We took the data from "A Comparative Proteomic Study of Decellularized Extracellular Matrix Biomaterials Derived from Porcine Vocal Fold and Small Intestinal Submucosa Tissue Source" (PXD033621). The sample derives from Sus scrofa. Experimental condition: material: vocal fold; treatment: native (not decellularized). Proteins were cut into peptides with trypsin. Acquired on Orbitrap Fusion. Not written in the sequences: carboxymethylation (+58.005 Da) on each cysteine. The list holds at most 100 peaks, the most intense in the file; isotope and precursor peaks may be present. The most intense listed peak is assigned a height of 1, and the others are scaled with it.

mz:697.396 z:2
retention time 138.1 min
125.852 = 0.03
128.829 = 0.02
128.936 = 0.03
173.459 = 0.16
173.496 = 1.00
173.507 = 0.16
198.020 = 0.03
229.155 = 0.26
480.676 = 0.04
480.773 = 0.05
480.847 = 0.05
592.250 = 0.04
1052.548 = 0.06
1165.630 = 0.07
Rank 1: QHLEGILNFLPL
Reliability: toss-up
Neutral mass: 1392.777 Da
Peak labels:
229.155 y2
1165.630 b10
1052.548 b9